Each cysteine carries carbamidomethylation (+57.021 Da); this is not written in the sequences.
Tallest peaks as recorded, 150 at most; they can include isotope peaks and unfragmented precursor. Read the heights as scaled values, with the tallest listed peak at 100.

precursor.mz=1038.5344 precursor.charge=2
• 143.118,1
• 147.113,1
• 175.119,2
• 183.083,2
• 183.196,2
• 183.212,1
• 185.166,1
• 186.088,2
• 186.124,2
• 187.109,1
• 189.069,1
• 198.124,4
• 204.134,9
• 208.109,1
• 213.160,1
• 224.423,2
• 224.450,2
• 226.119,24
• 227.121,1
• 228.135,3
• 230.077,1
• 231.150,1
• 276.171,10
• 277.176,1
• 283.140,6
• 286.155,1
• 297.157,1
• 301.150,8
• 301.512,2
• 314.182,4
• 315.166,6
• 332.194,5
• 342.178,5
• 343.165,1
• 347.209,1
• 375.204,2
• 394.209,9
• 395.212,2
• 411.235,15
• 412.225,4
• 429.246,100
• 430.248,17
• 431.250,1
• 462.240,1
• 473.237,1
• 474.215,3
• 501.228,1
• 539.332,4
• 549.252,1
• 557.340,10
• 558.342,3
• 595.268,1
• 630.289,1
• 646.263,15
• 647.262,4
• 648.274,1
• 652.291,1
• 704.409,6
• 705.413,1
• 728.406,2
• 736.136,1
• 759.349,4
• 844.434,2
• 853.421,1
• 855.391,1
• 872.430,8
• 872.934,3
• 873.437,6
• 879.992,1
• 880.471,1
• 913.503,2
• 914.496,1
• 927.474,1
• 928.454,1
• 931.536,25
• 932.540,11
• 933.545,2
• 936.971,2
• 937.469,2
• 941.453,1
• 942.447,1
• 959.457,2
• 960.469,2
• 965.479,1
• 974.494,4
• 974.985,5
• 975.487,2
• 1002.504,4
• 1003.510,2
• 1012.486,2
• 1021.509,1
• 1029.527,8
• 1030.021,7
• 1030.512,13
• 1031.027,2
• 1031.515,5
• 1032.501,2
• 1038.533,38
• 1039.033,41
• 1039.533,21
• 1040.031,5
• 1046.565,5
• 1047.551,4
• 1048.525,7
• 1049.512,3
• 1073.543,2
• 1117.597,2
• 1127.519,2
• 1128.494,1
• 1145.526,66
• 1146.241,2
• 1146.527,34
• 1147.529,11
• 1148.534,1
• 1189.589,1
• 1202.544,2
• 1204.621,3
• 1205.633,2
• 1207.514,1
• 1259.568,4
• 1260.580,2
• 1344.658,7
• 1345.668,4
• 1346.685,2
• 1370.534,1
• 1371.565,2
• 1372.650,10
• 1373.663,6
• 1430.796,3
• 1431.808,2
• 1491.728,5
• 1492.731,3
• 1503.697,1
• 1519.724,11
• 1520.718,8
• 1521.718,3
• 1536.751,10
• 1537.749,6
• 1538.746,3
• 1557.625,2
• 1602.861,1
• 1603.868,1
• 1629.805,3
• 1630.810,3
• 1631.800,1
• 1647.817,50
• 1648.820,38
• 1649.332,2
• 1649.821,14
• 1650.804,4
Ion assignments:
147.113  y1+
186.088  internal-QG
186.124  y2-H2O+
187.109  y2-NH3+
189.069  b2+
198.124  internal-PQ-CO
204.134  y2+
226.119  internal-PQ
227.121  internal-PQ 13C
228.135  internal-GGI
230.077  internal-N[+0.9840]GG
276.171  internal-FK
277.176  internal-FK 13C
283.140  internal-PQG
314.182  y3-H2O+
315.166  y3-NH3+
332.194  y3+
375.204  internal-GGIF
411.235  y4-H2O+
412.225  y4-NH3+
429.246  y4+
430.248  y4+ 13C
431.250  y4+ 13C2
474.215  b4+
557.340  y5+
558.342  y5+ 13C
630.289  b13++
646.263  b6+
647.262  b6+ 13C
704.409  y6+
705.413  y6+ 13C
759.349  b7+
844.434  a8+
872.430  b8+
873.437  b8+ 13C
928.454  b18-NH3++
931.536  y9+
932.540  y9+ 13C
933.545  y9+ 13C2
936.971  b18++
937.469  b18++ 13C
941.453  b9-H2O+
959.457  b9+
965.479  b19++
1012.486  b10-H2O+
1029.527  precursor-H2O++
1030.021  precursor-H2O++ 13C
1038.533  precursor++
1039.033  precursor++ 13C
1039.533  precursor++ 13C2
1040.031  precursor++ 13C3
1046.565  y10+
1117.597  y11+
1127.519  b11-H2O+
1128.494  b11-NH3+
1145.526  b11+
1146.527  b11+ 13C
1147.529  b11+ 13C2
1148.534  b11+ 13C3
1202.544  b12+
1204.621  y12+
1205.633  y12+ 13C
1259.568  b13+
1260.580  b13+ 13C
1344.658  a14+
1345.668  a14+ 13C
1372.650  b14+
1373.663  b14+ 13C
1430.796  y14+
1431.808  y14+ 13C
1491.728  a15+
1492.731  a15+ 13C
1519.724  b15+
1520.718  b15+ 13C
1521.718  b15+ 13C2
1602.861  y16+
1603.868  y16+ 13C
1629.805  b16-H2O+
1630.810  b16-H2O+ 13C
1631.800  b16-H2O+ 13C2
1647.817  b16+
1648.820  b16+ 13C
1649.821  b16+ 13C2
Potential peptides:
1) GMERGDLLSAN[+0.9840]GGIFKPQGK - 99%
Chemical formula: C89H146N26O29S
Error: +3.5 ppm
Matched intensity: 82%
From protein: Malate dehydrogenase (mdh, A0ABY6IAB7)
Residues: 96-115
Protein's organism: Streptomyces peucetius
Measured neutral mass: 2075.054 Da
Order not shown by the fragments: G1-M2, E3-R4, G5-D6

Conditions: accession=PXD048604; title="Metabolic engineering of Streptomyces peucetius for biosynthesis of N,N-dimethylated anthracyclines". Species of origin: Streptomyces peucetius subsp. caesius. Enzyme: trypsin. MS2 spectra: HCD, acquired on Q Exactive HF.